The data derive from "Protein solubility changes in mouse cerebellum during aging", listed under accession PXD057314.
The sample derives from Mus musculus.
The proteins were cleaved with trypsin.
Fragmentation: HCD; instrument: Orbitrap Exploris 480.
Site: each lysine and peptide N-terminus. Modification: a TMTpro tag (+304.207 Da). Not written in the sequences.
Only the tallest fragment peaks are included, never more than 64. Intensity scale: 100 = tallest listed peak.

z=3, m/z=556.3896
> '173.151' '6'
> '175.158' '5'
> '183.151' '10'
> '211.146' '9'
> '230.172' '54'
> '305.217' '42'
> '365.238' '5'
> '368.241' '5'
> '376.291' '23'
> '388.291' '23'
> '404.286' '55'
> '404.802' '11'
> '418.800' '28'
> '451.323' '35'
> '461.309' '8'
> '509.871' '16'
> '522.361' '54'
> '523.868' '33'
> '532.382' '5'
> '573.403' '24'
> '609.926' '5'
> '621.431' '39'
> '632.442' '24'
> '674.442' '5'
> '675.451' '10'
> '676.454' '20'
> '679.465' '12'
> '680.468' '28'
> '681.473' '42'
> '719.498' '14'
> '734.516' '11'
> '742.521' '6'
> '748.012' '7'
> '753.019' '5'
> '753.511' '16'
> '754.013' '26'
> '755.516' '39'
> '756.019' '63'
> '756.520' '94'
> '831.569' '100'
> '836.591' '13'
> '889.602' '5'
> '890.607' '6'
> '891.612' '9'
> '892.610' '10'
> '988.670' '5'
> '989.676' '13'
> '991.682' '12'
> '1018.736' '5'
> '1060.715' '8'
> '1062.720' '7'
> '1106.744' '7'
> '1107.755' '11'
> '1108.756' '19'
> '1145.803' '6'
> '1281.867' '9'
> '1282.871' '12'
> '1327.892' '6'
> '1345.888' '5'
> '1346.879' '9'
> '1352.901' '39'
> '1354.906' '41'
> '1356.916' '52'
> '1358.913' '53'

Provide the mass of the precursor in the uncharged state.
1666.147 Da = 3 × (m/z − 1.00728).

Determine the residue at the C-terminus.
Lysine (K).

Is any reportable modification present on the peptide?
No modification to report.

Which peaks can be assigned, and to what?
451.32 = y1; 522.36 = y2; 621.43 = y3; 734.52 = y4; 831.57 = y5; 632.44 = y6^2+; 404.29 = b1; 836.59 = b2; 418.80 = b2^2+; 523.87 = b4^2+; 1145.80 = b5; 573.40 = b5^2+; 376.29 = a1; 742.52 = int KPIV; 305.22 = cleaved tag

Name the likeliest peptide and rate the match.
VKPIVAK
Assignment confidence: 99%
Other possibilities: -

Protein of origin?
Stalled ribosome sensor GCN1 (Gcn1, E9PVA8), residues 1337 to 1343.

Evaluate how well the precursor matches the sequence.
The error is +8.6 ppm relative to the theoretical m/z of 556.3848.

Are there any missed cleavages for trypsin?
None were missed.